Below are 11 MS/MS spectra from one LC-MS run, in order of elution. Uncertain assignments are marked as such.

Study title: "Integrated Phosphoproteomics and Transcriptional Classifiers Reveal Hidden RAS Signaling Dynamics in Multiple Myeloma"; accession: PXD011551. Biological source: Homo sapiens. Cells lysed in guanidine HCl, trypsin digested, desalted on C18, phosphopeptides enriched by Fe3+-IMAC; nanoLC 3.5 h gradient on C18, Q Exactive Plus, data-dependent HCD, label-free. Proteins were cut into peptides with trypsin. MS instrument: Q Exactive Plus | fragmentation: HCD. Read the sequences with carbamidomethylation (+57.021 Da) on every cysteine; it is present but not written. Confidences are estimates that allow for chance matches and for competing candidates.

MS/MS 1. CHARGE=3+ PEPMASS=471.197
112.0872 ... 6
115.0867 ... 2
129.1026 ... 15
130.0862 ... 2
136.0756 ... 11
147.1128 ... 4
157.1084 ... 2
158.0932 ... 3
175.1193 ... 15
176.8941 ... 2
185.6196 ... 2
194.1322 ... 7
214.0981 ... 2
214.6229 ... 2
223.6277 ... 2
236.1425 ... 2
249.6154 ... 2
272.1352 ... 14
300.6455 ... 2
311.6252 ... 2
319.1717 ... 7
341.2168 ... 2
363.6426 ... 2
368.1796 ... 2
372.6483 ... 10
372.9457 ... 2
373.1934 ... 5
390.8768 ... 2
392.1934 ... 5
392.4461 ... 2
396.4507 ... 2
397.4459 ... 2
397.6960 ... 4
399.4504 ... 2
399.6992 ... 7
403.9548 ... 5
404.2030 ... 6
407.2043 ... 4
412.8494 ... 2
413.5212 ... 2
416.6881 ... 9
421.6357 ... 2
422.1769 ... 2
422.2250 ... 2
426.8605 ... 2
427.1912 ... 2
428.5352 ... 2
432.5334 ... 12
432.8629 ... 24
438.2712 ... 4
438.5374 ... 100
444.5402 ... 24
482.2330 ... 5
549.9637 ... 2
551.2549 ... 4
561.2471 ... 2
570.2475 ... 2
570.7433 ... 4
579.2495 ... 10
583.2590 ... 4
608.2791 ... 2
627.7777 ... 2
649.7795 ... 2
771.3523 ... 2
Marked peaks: y1 (175.12); y3 (319.17); y4 (482.23); b2 (272.14); b3++ (214.62); b5++ (300.65); y1-H2O (157.11); y1-NH3 (158.09); y5-H3PO4 (551.25); y7-H3PO4 (771.35); y10-H3PO4++ (579.25); b5-NH3 (583.26); b7-H3PO4++ (416.69); b10-H3PO4++ (570.25); precursor-H3PO4+++ (438.54); Imm-R-NH3 (112.09); Imm-Y (136.08)
Proposed peptides: {"RDRDGYS(ph)YGSR": "confident, 99%"}
Elemental formula: C54H83N20O23P
Source protein: Serine/arginine-rich splicing factor 6 (SRSF6, Q13247)
Organism: Homo sapiens
Order not fixed by the main ion series: R1-D2, D4-G5, Y6-S7, G9-S10

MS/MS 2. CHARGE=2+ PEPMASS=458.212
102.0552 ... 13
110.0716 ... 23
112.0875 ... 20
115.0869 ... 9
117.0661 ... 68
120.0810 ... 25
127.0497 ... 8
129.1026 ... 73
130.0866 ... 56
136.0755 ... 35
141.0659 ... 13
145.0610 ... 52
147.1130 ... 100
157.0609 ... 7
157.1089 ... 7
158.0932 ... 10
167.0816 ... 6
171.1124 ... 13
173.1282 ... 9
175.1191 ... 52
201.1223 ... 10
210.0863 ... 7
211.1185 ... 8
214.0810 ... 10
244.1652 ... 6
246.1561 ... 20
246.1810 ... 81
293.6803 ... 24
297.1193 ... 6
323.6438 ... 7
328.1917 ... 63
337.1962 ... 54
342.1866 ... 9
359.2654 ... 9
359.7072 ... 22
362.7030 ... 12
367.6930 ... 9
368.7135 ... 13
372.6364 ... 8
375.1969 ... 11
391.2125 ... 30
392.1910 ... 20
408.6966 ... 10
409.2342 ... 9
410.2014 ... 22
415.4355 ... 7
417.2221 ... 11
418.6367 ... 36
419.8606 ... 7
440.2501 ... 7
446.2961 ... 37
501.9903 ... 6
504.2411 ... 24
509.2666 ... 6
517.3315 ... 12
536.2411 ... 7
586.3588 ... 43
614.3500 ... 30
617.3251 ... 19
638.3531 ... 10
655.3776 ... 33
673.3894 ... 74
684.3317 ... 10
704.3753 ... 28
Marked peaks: y1 (147.11); y2 (246.18); y3 (359.27); y4 (446.30); y5 (517.33); y6 (684.33); b2 (145.06); y1-H2O (129.10); y1-NH3 (130.09); y6-H3PO4 (586.36); y6-H3PO4++ (293.68); y7-H3PO4 (673.39); y7-H3PO4++ (337.20); b2-H2O (127.05); b3-H2O (214.08); a2 (117.07); internal-SI-CO (173.13); internal-SI (201.12)
Proposed peptides: {"GSSS(ph)ASIVK": "confident, 98%"}
Elemental formula: C34H63N10O17P
Source protein: Desmoglein-2 (DSG2, Q14126)
Organism: Homo sapiens
Order not fixed by the main ion series: G1-S2

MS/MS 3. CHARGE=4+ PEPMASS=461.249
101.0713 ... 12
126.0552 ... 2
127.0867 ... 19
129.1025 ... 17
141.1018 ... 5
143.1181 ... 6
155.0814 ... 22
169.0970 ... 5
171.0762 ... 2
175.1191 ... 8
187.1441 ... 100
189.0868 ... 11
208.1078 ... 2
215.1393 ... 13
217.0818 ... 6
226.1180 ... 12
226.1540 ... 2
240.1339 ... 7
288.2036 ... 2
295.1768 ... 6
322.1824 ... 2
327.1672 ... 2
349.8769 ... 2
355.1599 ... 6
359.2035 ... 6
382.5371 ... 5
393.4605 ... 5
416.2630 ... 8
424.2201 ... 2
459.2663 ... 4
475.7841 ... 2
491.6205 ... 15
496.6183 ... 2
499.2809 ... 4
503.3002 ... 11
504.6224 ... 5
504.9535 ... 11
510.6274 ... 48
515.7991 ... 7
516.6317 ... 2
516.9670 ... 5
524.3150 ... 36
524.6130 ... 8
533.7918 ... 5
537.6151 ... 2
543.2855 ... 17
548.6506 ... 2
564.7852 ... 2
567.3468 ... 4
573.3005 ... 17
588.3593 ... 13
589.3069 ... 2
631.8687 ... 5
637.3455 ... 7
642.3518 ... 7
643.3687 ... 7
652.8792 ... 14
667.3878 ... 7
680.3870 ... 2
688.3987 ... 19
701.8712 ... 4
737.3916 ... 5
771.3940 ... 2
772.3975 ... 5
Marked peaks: y1 (175.12); y3 (359.20); y9++ (573.30); y9+++ (382.54); y10++ (637.35); y11++ (701.87); y12++ (737.39); y13++++ (393.46); y14+++ (543.29); b2 (215.14); y8-H3PO4++ (475.78); y9-H3PO4++ (524.32); y9-NH3++ (564.79); y10-H3PO4++ (588.36); y11-H3PO4++ (652.88); y12-H3PO4++ (688.40); a2 (187.14); internal-GP-CO (127.09); internal-PA-CO (141.10); internal-GP (155.08); internal-PA (169.10); internal-GPA (226.12); internal-KP (226.15); internal-GPAE (355.16)
Proposed peptides: {"TLGPAEKPPLRRS(ph)PSR": "probable, 95%"}
Elemental formula: C76H133N26O25P
Source protein: CapZ-interacting protein (RCSD1, Q6JBY9)
Organism: Homo sapiens
Order not fixed by the main ion series: T1-L2, P8-S13, P14-S15

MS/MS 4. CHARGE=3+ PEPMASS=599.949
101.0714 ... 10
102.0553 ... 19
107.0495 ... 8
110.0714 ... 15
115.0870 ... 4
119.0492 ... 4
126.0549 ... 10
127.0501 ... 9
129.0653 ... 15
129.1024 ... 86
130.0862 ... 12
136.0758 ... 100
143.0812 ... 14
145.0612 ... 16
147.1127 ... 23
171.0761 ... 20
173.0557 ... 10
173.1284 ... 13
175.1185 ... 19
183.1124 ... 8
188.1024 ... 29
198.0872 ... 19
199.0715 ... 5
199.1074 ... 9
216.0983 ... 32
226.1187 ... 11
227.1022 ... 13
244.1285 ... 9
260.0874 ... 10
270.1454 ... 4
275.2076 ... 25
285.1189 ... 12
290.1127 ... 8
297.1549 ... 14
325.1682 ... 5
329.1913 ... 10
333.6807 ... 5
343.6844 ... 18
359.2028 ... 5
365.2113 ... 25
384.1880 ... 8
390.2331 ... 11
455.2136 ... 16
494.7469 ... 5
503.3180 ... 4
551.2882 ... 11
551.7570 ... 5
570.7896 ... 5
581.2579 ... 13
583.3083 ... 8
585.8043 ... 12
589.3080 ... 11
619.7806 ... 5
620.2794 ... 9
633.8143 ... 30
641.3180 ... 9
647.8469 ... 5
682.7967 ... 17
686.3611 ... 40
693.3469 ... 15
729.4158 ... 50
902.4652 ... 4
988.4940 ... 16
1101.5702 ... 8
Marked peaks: y1 (147.11); y2 (275.21); y3 (390.23); y4 (503.32); y6 (729.42); y6++ (365.21); y9 (988.49); y9++ (494.75); y10 (1101.57); y10++ (551.29); b2 (216.10); y1-H2O (129.10); y1-NH3 (130.09); y11-H3PO4++ (585.80); y13-H3PO4++ (693.35); b2-H2O (198.09); b2-NH3 (199.07); b3-H2O (297.15); b4-H2O (384.19); a2 (188.10); internal-SGD (260.09); internal-DPEI (455.21); internal-PEIDK (583.31); Imm-Q (101.07); Imm-E (102.06)
Proposed peptides: {"NTVSQS(ph)ISGDPEIDKK": "probable, 85%", "NTVS(ph)QSISGDPEIDKK": "unlikely, 10%"}
The peaks do not settle the modification site.
Elemental formula: C71H121N20O32P
Source protein: Eukaryotic translation initiation factor 2A (EIF2A, Q9BY44)
Organism: Homo sapiens
Order not fixed by the main ion series: N1-T2, V3-S6, S8-D10, P11-E12

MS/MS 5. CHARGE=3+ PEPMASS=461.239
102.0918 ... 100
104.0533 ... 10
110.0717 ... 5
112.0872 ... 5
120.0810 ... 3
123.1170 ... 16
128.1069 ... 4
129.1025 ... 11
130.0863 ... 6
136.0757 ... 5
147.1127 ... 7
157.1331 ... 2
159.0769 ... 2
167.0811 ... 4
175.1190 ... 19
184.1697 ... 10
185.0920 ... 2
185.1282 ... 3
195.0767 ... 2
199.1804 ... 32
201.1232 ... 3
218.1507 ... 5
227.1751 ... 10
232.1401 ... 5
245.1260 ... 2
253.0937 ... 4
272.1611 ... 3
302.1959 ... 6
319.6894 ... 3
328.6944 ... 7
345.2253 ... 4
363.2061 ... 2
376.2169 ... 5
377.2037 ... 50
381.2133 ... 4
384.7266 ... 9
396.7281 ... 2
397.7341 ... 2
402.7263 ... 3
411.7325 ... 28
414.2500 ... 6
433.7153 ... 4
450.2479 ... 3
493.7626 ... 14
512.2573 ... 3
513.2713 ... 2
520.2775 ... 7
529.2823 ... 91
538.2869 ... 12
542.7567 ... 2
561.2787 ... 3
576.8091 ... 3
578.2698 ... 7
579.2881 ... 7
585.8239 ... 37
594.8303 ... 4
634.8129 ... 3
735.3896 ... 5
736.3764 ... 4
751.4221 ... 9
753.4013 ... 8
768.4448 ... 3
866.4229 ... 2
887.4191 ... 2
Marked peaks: y1 (175.12); y2 (232.14); y3 (345.23); y7 (866.42); y7++ (433.72); y9++ (542.76); y10++ (578.27); y11++ (634.81); b2 (227.18); y7-H3PO4 (768.44); y7-H3PO4++ (384.73); y8-H3PO4++ (450.25); y9-H3PO4++ (493.76); y10-H3PO4++ (529.28); y11-H3PO4++ (585.82); a2 (199.18); internal-LAS (272.16); Imm-M (104.05); Imm-R-NH3 (112.09)
Proposed peptides: {"ILASMPS(ph)RTIGR": "likely, 70%", "ILASMPSRT(ph)IGR": "unlikely, 30%"}
The peaks do not settle the modification site.
Source protein: Transmembrane channel-like protein 6 (TMC6, Q7Z403)
Organism: Homo sapiens

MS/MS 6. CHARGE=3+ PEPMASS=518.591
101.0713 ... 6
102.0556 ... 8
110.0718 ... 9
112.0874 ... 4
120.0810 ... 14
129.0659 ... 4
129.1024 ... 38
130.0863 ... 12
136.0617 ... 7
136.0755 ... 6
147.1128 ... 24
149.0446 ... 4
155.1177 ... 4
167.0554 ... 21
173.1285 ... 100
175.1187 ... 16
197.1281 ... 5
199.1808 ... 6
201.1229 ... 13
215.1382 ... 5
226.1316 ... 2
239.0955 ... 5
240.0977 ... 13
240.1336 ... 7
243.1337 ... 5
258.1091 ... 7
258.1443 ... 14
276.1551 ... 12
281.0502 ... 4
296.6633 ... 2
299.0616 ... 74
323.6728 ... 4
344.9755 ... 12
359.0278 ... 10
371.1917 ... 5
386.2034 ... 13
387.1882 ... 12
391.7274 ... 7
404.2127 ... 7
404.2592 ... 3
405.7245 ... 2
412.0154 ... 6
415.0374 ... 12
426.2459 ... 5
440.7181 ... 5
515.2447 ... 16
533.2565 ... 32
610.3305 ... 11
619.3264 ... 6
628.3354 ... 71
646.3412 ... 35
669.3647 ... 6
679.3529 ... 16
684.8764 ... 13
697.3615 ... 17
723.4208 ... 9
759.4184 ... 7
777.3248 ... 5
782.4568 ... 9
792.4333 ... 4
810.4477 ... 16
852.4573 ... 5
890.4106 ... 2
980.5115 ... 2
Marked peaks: y1 (147.11); y2 (276.16); y3 (404.21); y4 (533.26); y5 (646.34); y5++ (323.67); y6 (759.42); b2 (201.12); y1-H2O (129.10); y1-NH3 (130.09); y2-H2O (258.14); y3-H2O (386.20); y3-NH3 (387.19); y4-H2O (515.24); y5-H2O (628.34); y12-H3PO4++ (684.88); b4-H3PO4 (426.25); b6-H3PO4 (610.33); b7-H3PO4 (697.36); b7-H2O (777.32); b8-H3PO4 (810.45); b8-H2O (890.41); b8-H3PO4++ (405.72); a2 (173.13); internal-IE-CO (215.14); internal-EQ-H2O (240.10); internal-IE (243.13); internal-EQ (258.11); internal-IEQ (371.19); Imm-Q (101.07); Imm-E (102.06); Imm-R-NH3 (112.09)
Proposed peptides: {"SLS(ph)RPSSLIEQEK": "likely, 75%", "SLSRPS(ph)SLIEQEK": "unlikely, 20%"}
The peaks do not settle the modification site.
Source protein: A-kinase anchor protein 13 (AKAP13, Q12802)
Organism: Homo sapiens

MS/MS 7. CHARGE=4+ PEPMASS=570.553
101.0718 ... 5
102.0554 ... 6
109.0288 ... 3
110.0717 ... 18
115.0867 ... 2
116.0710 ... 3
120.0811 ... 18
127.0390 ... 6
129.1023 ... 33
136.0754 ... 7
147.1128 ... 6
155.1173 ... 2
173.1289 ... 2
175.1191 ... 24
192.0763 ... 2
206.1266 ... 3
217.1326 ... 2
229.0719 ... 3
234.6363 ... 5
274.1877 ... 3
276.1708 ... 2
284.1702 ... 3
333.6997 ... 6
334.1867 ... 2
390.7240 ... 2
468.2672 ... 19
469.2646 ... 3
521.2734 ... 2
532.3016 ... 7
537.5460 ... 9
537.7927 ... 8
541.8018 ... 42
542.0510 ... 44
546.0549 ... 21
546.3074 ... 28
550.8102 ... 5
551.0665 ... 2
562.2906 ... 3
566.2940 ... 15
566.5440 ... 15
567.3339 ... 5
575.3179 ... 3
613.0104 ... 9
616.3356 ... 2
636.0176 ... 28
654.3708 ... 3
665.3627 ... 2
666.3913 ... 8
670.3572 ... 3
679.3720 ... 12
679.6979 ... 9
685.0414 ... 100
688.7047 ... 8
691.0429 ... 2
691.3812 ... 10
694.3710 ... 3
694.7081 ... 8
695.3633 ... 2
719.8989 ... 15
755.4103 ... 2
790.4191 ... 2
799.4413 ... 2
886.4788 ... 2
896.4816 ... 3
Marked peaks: y1 (175.12); y2 (274.19); y3++ (206.13); y4 (468.27); y4++ (234.64); y5 (567.33); y5++ (284.17); y6 (654.37); y7 (755.41); y13++ (719.90); y14+++ (532.30); y15+++ (575.32); y16+++ (613.01); b2 (276.17); precursor-H3PO4++++ (546.05); precursor-NH3++++ (566.29); Imm-E (102.06); Imm-H (110.07); Imm-F (120.08); precursor-H3PO4++++ M+1 (546.31); precursor-NH3++++ M+1 (566.54)
Proposed peptides: {"KFS(ph)LERPFRPSVTSVGHVR": "probable, 95%"}
Elemental formula: C99H160N31O29P
Source protein: Caspase recruitment domain-containing protein 11 (CARD11, Q9BXL7)
Organism: Homo sapiens
Order not fixed by the main ion series: K1-F2, P7-V12

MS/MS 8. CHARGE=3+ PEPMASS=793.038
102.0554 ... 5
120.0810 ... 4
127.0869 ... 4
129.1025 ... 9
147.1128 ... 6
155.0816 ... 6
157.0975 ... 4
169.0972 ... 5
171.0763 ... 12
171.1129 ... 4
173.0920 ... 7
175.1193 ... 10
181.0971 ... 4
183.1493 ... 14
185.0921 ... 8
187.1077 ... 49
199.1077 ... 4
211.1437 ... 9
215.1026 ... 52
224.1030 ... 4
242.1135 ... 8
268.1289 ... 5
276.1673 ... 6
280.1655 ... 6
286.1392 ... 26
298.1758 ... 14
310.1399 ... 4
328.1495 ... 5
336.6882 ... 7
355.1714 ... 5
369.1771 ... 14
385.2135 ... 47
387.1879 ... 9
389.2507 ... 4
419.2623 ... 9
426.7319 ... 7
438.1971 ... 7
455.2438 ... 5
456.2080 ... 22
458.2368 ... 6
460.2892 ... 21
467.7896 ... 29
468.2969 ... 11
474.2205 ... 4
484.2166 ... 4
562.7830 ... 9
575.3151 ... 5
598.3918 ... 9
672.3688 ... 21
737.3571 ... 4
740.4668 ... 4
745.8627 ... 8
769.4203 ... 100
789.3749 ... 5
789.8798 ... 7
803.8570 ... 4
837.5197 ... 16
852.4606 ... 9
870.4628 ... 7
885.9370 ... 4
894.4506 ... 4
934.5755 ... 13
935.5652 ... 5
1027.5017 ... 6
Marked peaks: y1 (175.12); y2 (276.17); y3 (389.25); y4 (460.29); y5 (575.32); y6 (672.37); y6++ (336.69); y7 (769.42); y7++ (385.21); y14++ (803.86); b2 (215.10); b3 (286.14); b4 (387.19); b5 (474.22); y8-H3PO4 (852.46); y8-H3PO4++ (426.73); b3-H2O (268.13); b4-H2O (369.18); b5-H2O (456.21); a2 (187.11); internal-AT-H2O (155.08); internal-SP-CO (157.10); internal-VA (171.11); internal-AT (173.09); internal-PT-H2O (181.10); internal-PI-CO (183.15); internal-SP (185.09); internal-PT (199.11); internal-PI (211.14); internal-SPI-H2O (280.17); internal-SPI (298.18); internal-PPD (310.14); internal-PTE (328.15); Imm-E (102.06)
Proposed peptides: {"DVATSPISPTENNTT(ph)PPDALTR": "possible, 40%", "DVATSPIS(ph)PTENNTTPPDALTR": "unlikely, 30%", "DVATSPISPTENNT(ph)TPPDALTR": "unlikely, 15%", "DVATSPISPT(ph)ENNTTPPDALTR": "unlikely, 15%"}
The peaks do not settle the modification site.
Source protein: Serine/threonine-protein kinase PAK 1 (PAK1, Q13153)
Organism: Homo sapiens

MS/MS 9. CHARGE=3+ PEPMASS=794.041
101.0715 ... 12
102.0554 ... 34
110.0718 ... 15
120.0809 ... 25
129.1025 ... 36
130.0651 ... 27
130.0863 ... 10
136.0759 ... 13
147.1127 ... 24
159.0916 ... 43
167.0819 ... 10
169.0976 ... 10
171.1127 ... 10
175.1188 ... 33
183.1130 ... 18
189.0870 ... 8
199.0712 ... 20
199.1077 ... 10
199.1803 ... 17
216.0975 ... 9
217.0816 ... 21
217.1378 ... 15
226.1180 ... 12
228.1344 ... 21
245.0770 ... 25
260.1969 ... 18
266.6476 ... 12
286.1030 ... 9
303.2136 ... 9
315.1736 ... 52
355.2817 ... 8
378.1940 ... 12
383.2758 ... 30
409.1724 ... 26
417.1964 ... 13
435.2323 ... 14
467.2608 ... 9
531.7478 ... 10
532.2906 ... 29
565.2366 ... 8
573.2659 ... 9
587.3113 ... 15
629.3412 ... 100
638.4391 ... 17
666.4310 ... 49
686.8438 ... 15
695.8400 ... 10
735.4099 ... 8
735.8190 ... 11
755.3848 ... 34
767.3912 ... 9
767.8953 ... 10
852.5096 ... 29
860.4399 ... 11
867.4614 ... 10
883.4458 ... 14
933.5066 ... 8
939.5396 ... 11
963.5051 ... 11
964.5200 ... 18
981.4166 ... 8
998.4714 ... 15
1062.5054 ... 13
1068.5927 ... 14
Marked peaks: y1 (175.12); y3 (435.23); y4 (532.29); y4++ (266.65); y5 (629.34); y5++ (315.17); y9 (981.42); b3 (383.28); b6 (666.43); b7 (852.51); b8 (939.54); b9 (1068.59); y7-H3PO4 (755.38); y7-H3PO4++ (378.19); y9-H3PO4 (883.45); y10-H3PO4 (998.47); a3 (355.28); a6 (638.44); internal-SE-CO (189.09); internal-SE-H2O (199.07); internal-SE (217.08); internal-ED (245.08); Imm-E (102.06); Imm-Y (136.08); Imm-W (159.09)
Proposed peptides: {"RLLPSVWSESEDGAGS(ph)PPPYR": "confident, 99%"}
Elemental formula: C102H155N28O36P
Source protein: Methyl-CpG-binding domain protein 1 (MBD1, Q9UIS9)
Organism: Homo sapiens
Order not fixed by the main ion series: R1-L3, P4-V6, S10-D12, G13-S16, P19-Y20

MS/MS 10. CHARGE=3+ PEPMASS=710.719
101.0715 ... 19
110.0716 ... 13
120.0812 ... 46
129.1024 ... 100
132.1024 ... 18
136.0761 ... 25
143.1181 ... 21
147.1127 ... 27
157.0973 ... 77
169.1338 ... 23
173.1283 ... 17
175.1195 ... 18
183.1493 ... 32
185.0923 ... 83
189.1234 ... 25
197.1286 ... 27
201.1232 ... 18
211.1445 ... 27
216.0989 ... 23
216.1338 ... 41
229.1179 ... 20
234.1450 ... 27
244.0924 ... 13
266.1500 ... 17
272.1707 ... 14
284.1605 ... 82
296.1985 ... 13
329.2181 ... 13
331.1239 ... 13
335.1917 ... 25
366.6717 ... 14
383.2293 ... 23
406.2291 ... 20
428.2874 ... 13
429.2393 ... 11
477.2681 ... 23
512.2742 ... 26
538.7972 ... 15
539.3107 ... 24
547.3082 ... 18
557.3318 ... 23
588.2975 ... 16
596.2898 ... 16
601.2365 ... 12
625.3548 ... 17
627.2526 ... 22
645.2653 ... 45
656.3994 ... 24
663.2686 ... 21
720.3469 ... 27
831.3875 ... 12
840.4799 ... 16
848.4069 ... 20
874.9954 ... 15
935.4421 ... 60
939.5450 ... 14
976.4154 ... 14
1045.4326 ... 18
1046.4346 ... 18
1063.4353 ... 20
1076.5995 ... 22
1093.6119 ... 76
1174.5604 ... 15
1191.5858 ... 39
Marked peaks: y1 (132.10); y2 (189.12); y11 (1191.59); y11++ (596.29); b2 (185.09); b3 (284.16); b4 (383.23); b5 (512.27); b6 (625.35); b8 (840.48); b9 (939.55); y11-H3PO4 (1093.61); y11-NH3 (1174.56); y11-H3PO4++ (547.31); y17-H3PO4++ (875.00); b3-H2O (266.15); a2 (157.10); internal-PVV (296.20); internal-LSK (329.22); internal-LSKV (428.29); Imm-Q (101.07)
Proposed peptides: {"SPVVELSKVPLVQRGS(ph)ANGL": "probable, 90%"}
Elemental formula: C90H157N26O31P
Source protein: Beta-adrenergic receptor kinase 1 (GRK2, P25098)
Organism: Homo sapiens
Order not fixed by the main ion series: S1-P2, S7-K8, P10-N18

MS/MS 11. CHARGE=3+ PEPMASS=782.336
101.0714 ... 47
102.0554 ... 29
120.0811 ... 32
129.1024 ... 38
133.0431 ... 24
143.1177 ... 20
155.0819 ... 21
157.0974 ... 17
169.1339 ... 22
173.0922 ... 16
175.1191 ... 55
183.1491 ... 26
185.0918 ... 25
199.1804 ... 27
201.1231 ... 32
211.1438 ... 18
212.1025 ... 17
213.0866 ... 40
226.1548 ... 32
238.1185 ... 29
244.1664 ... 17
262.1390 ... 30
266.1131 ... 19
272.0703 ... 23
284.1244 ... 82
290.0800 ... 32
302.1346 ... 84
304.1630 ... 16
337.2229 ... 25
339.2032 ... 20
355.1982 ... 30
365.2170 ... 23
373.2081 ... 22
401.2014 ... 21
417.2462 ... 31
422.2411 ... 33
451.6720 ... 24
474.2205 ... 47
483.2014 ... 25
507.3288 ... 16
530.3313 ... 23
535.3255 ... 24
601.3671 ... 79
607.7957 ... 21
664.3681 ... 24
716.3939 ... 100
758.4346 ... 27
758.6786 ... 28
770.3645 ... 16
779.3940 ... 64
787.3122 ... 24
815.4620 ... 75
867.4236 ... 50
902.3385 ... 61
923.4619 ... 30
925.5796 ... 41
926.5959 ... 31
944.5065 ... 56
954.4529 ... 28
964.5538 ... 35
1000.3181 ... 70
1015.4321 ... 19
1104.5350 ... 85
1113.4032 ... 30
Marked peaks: y1 (175.12); y2 (304.16); y3 (417.25); y4 (530.33); y5 (601.37); y6 (716.39); y7 (815.46); y8 (944.51); y9 (1104.54); b8 (1000.32); b9 (1113.40); y10-H2O++ (607.80); b7-H3PO4 (787.31); b8-H3PO4 (902.34); b8-H3PO4++ (451.67); b9-H3PO4 (1015.43); Imm-Q (101.07); Imm-E (102.06); Imm-C(cam) (133.04)
Proposed peptides: {"S(ph)NDRNSMDIQCEVDALLER": "possible, 50%", "SNDRNS(ph)MDIQCEVDALLER": "possible, 45%"}
The peaks do not settle the modification site.
Source protein: Kinesin-like protein KIF23 (KIF23, Q02241)
Organism: Homo sapiens